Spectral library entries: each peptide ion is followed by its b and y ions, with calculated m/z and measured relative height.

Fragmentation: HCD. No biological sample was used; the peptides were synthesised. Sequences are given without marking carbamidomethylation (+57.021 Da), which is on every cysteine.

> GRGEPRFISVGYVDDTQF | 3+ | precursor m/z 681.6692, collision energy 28
1) 166.086 | 39 [y1]
2) 294.145 | 11 [y2]
3) 400.194 | 8 [b4]
4) 457.254 | 4 [b8²⁺]
5) 550.304 | 11 [b10²⁺]
6) 578.815 | 19 [b11²⁺]
7) 660.346 | 85 [b12²⁺]
8) 709.881 | 68 [b13²⁺]
9) 767.394 | 50 [b14²⁺]
10) 824.908 | 100 [b15²⁺]
11) 875.431 | 47 [b16²⁺]
12) 939.461 | 28 [b17²⁺]

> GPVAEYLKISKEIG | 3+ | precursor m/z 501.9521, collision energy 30
1) 155.081 | 77 [b2]
2) 189.123 | 16 [y2]
3) 254.150 | 14 [b3]
4) 318.166 | 2 [y3]
5) 323.692 | 2 [y6²⁺]
6) 325.187 | 3 [b4]
7) 387.740 | 6 [y7²⁺]
8) 444.282 | 3 [y8²⁺]
9) 446.261 | 5 [y4]
10) 454.230 | 2 [b5]
11) 525.813 | 17 [y9²⁺]
12) 533.293 | 15 [y5]
13) 590.335 | 19 [y10²⁺]
14) 625.853 | 100 [y11²⁺]
15) 646.377 | 17 [y6]
16) 658.366 | 2 [b12²⁺]
17) 675.387 | 74 [y12²⁺]
18) 723.914 | 2 [y13²⁺]
19) 730.377 | 2 [b7]
20) 774.472 | 16 [y7]
21) 887.556 | 8 [y8]
22) 1050.619 | 5 [y9]
23) 1179.662 | 2 [y10]

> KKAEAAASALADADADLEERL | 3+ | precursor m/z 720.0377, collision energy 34
1) 129.102 | 53 [b2²⁺]
2) 132.102 | 5 [y1]
3) 257.197 | 11 [b2]
4) 288.203 | 27 [y2]
5) 328.234 | 9 [b3]
6) 335.698 | 5 [b7²⁺]
7) 379.214 | 17 [b8²⁺]
8) 414.732 | 35 [b9²⁺]
9) 417.246 | 48 [y3]
10) 457.277 | 25 [b4]
11) 471.274 | 33 [b10²⁺]
12) 506.793 | 12 [b11²⁺]
13) 528.314 | 20 [b5]
14) 546.288 | 66 [y4]
15) 564.306 | 26 [b12²⁺]
16) 599.351 | 34 [b6]
17) 599.825 | 7 [b13²⁺]
18) 657.338 | 10 [b14²⁺]
19) 659.372 | 92 [y5]
20) 670.388 | 35 [b7]
21) 757.420 | 32 [b8]
22) 774.399 | 83 [y6]
23) 828.457 | 97 [b9]
24) 845.436 | 100 [y7]
25) 941.541 | 28 [b10]
26) 960.463 | 89 [y8]
27) 1012.579 | 11 [b11]
28) 1031.500 | 57 [y9]
29) 1127.605 | 5 [b12]
30) 1146.527 | 67 [y10]
31) 1217.564 | 39 [y11]
32) 1330.649 | 4 [y12]

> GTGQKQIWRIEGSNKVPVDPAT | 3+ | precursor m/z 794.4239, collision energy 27
1) 120.066 | 6 [y1]
2) 159.076 | 8 [b2]
3) 191.103 | 6 [y2]
4) 216.098 | 2 [b3]
5) 288.155 | 100 [y3]
6) 344.156 | 8 [b4]
7) 403.182 | 23 [y4]
8) 472.251 | 2 [b5]
9) 528.291 | 7 [b9²⁺]
10) 599.304 | 51 [y6]
11) 600.310 | 14 [b6]
12) 607.307 | 3 [y12²⁺]
13) 649.354 | 13 [b11²⁺]
14) 698.372 | 4 [y7]
15) 713.394 | 8 [b7]
16) 778.402 | 10 [b14²⁺]
17) 834.939 | 6 [y15²⁺]
18) 842.450 | 50 [b15²⁺]
19) 891.481 | 6 [y16²⁺]
20) 891.984 | 97 [b16²⁺]
21) 940.510 | 7 [y9]
22) 955.510 | 10 [y17²⁺]
23) 990.045 | 15 [b18²⁺]
24) 1019.558 | 9 [y18²⁺]
25) 1047.558 | 89 [b19²⁺]
26) 1084.563 | 4 [y11]
27) 1131.603 | 5 [b21²⁺]
28) 1297.701 | 5 [b11]

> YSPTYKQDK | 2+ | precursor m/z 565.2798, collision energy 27
1) 147.113 | 3 [y1]
2) 251.103 | 15 [b2]
3) 390.198 | 1 [y3]
4) 440.232 | 100 [y7²⁺]
5) 483.748 | 16 [y8²⁺]
6) 518.293 | 2 [y4]
7) 681.357 | 4 [y5]
8) 782.404 | 3 [y6]
9) 879.457 | 22 [y7]
10) 966.489 | 2 [y8]

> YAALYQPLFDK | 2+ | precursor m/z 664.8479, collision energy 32
1) 147.113 | 4 [y1]
2) 235.108 | 94 [b2]
3) 262.140 | 12 [y2]
4) 306.145 | 66 [b3]
5) 374.205 | 3 [y6²⁺]
6) 409.208 | 20 [y3]
7) 419.229 | 7 [b4]
8) 522.292 | 4 [y4]
9) 582.292 | 1 [b5]
10) 619.345 | 100 [y5]
11) 747.404 | 9 [y6]
12) 910.467 | 46 [y7]
13) 1023.551 | 23 [y8]
14) 1094.588 | 32 [y9]
15) 1165.625 | 8 [y10]

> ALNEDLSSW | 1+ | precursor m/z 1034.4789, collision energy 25
1) 185.128 | 5 [b2]
2) 205.097 | 6 [y1]
3) 292.129 | 12 [y2]
4) 299.171 | 16 [b3]
5) 379.161 | 7 [y3]
6) 428.214 | 22 [b4]
7) 492.245 | 9 [y4]
8) 543.241 | 100 [b5]
9) 607.272 | 8 [y5]
10) 656.325 | 77 [b6]
11) 736.315 | 8 [y6]
12) 743.357 | 50 [b7]
13) 830.389 | 26 [b8]
14) 850.358 | 12 [y7]

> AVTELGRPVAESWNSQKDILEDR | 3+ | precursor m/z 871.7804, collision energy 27
1) 171.113 | 31 [b2]
2) 175.119 | 72 [y1]
3) 272.160 | 11 [b3]
4) 290.146 | 100 [y2]
5) 401.203 | 17 [b4]
6) 419.188 | 25 [y3]
7) 444.743 | 17 [y7²⁺]
8) 514.287 | 11 [b5]
9) 532.273 | 33 [y4]
10) 552.288 | 31 [y9²⁺]
11) 562.309 | 8 [b11²⁺]
12) 605.825 | 14 [b12²⁺]
13) 609.310 | 39 [y10²⁺]
14) 645.357 | 58 [y5]
15) 702.349 | 22 [y11²⁺]
16) 727.410 | 33 [b7]
17) 745.865 | 67 [y12²⁺]
18) 755.886 | 8 [b14²⁺]
19) 760.384 | 92 [y6]
20) 799.402 | 17 [b15²⁺]
21) 810.387 | 8 [y13²⁺]
22) 845.905 | 17 [y14²⁺]
23) 863.431 | 22 [b16²⁺]
24) 888.479 | 56 [y7]
25) 923.531 | 22 [b9]
26) 943.966 | 42 [y16²⁺]
27) 984.992 | 61 [b18²⁺]
28) 994.568 | 22 [b10]
29) 1016.537 | 28 [y8]
30) 1041.534 | 25 [b19²⁺]
31) 1050.527 | 33 [y18²⁺]
32) 1098.076 | 8 [b20²⁺]
33) 1103.569 | 44 [y9]
34) 1107.069 | 19 [y19²⁺]
35) 1123.611 | 50 [b11]
36) 1162.598 | 33 [b21²⁺]
37) 1171.590 | 19 [y20²⁺]
38) 1210.643 | 47 [b12]
39) 1217.612 | 33 [y10]
40) 1220.111 | 50 [b22²⁺]
41) 1222.114 | 69 [y21²⁺]
42) 1396.722 | 17 [b13]
43) 1510.765 | 22 [b14]
44) 1597.797 | 11 [b15]
45) 1725.855 | 11 [b16]

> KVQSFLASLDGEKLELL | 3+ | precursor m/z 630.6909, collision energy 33
1) 132.102 | 100 [y1]
2) 228.171 | 6 [b2]
3) 245.186 | 41 [y2]
4) 295.668 | 1 [b5²⁺]
5) 352.211 | 4 [b6²⁺]
6) 356.229 | 16 [b3]
7) 387.729 | 4 [b7²⁺]
8) 431.245 | 7 [b8²⁺]
9) 443.261 | 8 [b4]
10) 515.295 | 3 [y9²⁺]
11) 590.330 | 36 [b5]
12) 615.408 | 8 [y5]
13) 702.380 | 4 [b13²⁺]
14) 703.414 | 36 [b6]
15) 744.450 | 4 [y6]
16) 758.922 | 13 [b14²⁺]
17) 774.451 | 31 [b7]
18) 801.472 | 20 [y7]
19) 823.443 | 28 [b15²⁺]
20) 861.483 | 29 [b8]
21) 879.985 | 6 [b16²⁺]
22) 881.485 | 2 [y16²⁺]
23) 916.499 | 28 [y8]
24) 974.567 | 4 [b9]
25) 1029.583 | 3 [y9]
26) 1089.594 | 5 [b10]
27) 1116.615 | 3 [y10]
28) 1146.615 | 2 [b11]
29) 1275.658 | 6 [b12]

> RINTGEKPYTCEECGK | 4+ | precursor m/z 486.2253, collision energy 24
1) 147.113 | 3 [y1]
2) 204.134 | 14 [y2]
3) 243.145 | 3 [b4²⁺]
4) 247.107 | 2 [y4²⁺]
5) 270.192 | 12 [b2]
6) 271.656 | 5 [b5²⁺]
7) 311.629 | 2 [y5²⁺]
8) 364.165 | 33 [y3]
9) 384.235 | 28 [b3]
10) 387.540 | 7 [b10³⁺]
11) 391.644 | 30 [y6²⁺]
12) 400.225 | 1 [b7²⁺]
13) 442.168 | 7 [y7²⁺]
14) 448.751 | 7 [b8²⁺]
15) 483.898 | 1 [b12³⁺]
16) 485.283 | 11 [b4]
17) 493.208 | 68 [y4]
18) 520.222 | 3 [y13³⁺]
19) 530.283 | 72 [b9²⁺]
20) 542.305 | 6 [b5]
21) 580.807 | 51 [b10²⁺]
22) 622.250 | 100 [y5]
23) 636.273 | 10 [y10²⁺]
24) 660.822 | 20 [b11²⁺]
25) 671.347 | 22 [b6]
26) 700.795 | 17 [y11²⁺]
27) 725.343 | 9 [b12²⁺]
28) 729.305 | 22 [y12²⁺]
29) 779.829 | 4 [y13²⁺]
30) 782.281 | 41 [y6]
31) 789.865 | 2 [b13²⁺]
32) 799.442 | 4 [b7]
33) 883.328 | 3 [y7]
34) 1143.445 | 5 [y9]

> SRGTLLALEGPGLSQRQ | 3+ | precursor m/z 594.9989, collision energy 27
1) 147.076 | 7 [y1]
2) 244.140 | 1 [b2]
3) 303.178 | 7 [y2]
4) 314.692 | 3 [b6²⁺]
5) 350.211 | 18 [b7²⁺]
6) 393.217 | 100 [y7²⁺]
7) 406.753 | 16 [b8²⁺]
8) 421.728 | 56 [y8²⁺]
9) 431.236 | 13 [y3]
10) 471.274 | 9 [b9²⁺]
11) 486.249 | 6 [y9²⁺]
12) 499.785 | 6 [b10²⁺]
13) 515.294 | 8 [b5]
14) 518.268 | 64 [y4]
15) 542.791 | 4 [y10²⁺]
16) 548.311 | 2 [b11²⁺]
17) 576.822 | 5 [b12²⁺]
18) 628.378 | 25 [b6]
19) 631.352 | 16 [y5]
20) 633.364 | 2 [b13²⁺]
21) 688.374 | 28 [y6]
22) 699.415 | 98 [b7]
23) 785.426 | 75 [y7]
24) 812.499 | 42 [b8]
25) 818.960 | 10 [b16²⁺]
26) 842.448 | 74 [y8]
27) 941.541 | 49 [b9]
28) 971.490 | 28 [y9]
29) 998.563 | 50 [b10]
30) 1084.575 | 4 [y10]
31) 1152.637 | 6 [b12]
32) 1155.612 | 2 [y11]

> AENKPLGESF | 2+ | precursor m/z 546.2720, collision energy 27
1) 166.086 | 74 [y1]
2) 201.087 | 51 [b2]
3) 253.118 | 100 [y2]
4) 315.130 | 15 [b3]
5) 382.161 | 3 [y3]
6) 420.217 | 4 [b8²⁺]
7) 439.182 | 3 [y4]
8) 443.225 | 7 [b4]
9) 446.232 | 1 [y8²⁺]
10) 463.733 | 10 [b9²⁺]
11) 510.753 | 2 [y9²⁺]
12) 649.319 | 42 [y6]
13) 653.362 | 22 [b6]
14) 710.383 | 7 [b7]
15) 777.414 | 26 [y7]
16) 839.426 | 51 [b8]
17) 891.457 | 76 [y8]
18) 926.458 | 37 [b9]
19) 1020.500 | 5 [y9]